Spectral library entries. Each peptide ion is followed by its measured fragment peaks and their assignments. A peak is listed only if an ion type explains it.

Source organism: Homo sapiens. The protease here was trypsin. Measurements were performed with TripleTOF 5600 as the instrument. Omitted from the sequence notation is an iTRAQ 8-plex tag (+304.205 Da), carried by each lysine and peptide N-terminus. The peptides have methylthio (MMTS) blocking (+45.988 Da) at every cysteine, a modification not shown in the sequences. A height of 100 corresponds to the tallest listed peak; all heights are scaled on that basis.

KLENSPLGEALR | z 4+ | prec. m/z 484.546
175.1208 52 y1
288.2043 33 y2
305.2110 37 cleaved tag
369.2552 78 b1²⁺
425.8042 63 b2²⁺
545.3120 100 y5
658.3856 33 y6
737.4998 15 b1
1093.6720 26 b4
Confidence: 95%

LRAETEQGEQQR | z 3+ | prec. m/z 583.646
101.0711 11 imm(Q)
102.0540 6 imm(E)
158.0932 12 y1-NH3
175.1198 35 y1
287.7010 6 b2²⁺
303.1787 5 y2
418.2910 13 b1
431.2383 17 y3
557.3665 15 b2-NH3
566.8226 5 b7²⁺
595.3358 8 b8²⁺
617.2969 18 y5
628.3981 8 b3-NH3
659.8497 8 b9²⁺
774.4833 4 b4
858.4932 3 b5-NH3
1004.5613 4 b6
1104.4763 2 y9
1157.5165 2 y10-H2O
1175.5267 6 y10
1189.6686 3 b8
1318.6698 2 b9
1748.9286 100 p
Confidence: 99%

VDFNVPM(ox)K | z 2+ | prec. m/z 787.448
404.2737 100 b1
451.3193 75 y1
519.3050 59 b2
648.3516 25 b3-H2O
695.4001 42 y3
780.4130 13 b4
879.4713 68 b5
908.4991 17 y5
Confidence: 98%

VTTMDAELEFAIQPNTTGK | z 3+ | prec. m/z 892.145
102.0551 4 imm(E)
184.1087 2 PN-CO internal
187.0707 2 DA internal
191.1183 3 FA-CO internal
201.0873 5 AE internal
212.1033 10 PN internal
215.1381 4 EL-CO internal
216.0993 2 NT internal
219.1140 7 FA internal
225.1224 4 EL-H2O internal
226.1171 2 QP internal
242.1511 5 IQ internal
243.1350 17 EL internal
295.1394 2 PNT-H2O internal
305.2109 8 cleaved tag
313.1503 5 PNT internal
348.1204 2 TMD internal
348.1553 2 EFA internal
376.2880 2 a1
404.2786 32 b1
451.3166 11 y1
452.2666 2 y6-H2O²⁺
505.3281 8 b2
508.3382 25 y2
588.3660 3 b3-H2O
606.3741 7 b3
609.3846 14 y3
710.4341 10 y4
719.3947 2 b4-H2O
737.4162 10 b4
824.4721 6 y5
852.4441 23 b5
903.5097 3 y6-H2O
904.5038 4 y6-NH3
921.5259 100 y6
923.4858 19 b6
1031.5756 5 y7-H2O
1032.5608 9 y7-NH3
1049.5760 3 y7
1052.5203 13 b7
1162.6636 5 y8
1165.6072 24 b8
1294.6520 41 b9
1441.7100 2 b10
Confidence: 99%

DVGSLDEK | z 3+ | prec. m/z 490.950
305.2131 15 cleaved tag
316.1532 3 SLD internal
392.2443 4 a1
420.2379 54 b1
451.3147 100 y1
519.2985 10 b2
562.3489 9 y2-H2O
576.3326 19 b3
580.3582 16 y2
635.3635 12 a4
645.3495 26 b4-H2O
663.3622 63 b4
677.3831 3 y3-H2O
695.3939 13 y3
776.4486 3 b5
891.4774 12 b6
Confidence: 99%

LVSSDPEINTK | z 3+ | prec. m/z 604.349
199.1090 17 PE-CO internal
227.1040 35 PE internal
305.2111 20 cleaved tag
324.7052 6 y3-H2O²⁺
325.1955 5 y3-NH3²⁺
340.1881 5 PEI internal
390.2952 5 a1
418.2974 100 b1
451.3178 49 y1
489.3670 5 a2
517.3597 45 b2
534.3640 4 y2-H2O
552.3635 24 y2
586.3835 6 b3-H2O
648.3984 18 y3-H2O
649.3713 10 y3-NH3
666.4145 39 y3
691.4339 8 b4
762.4634 8 y4-NH3
788.4497 4 b5-H2O
806.4539 76 b5
908.5408 4 y5
988.5740 2 y6-NH3
1032.5562 41 b7
Confidence: 99%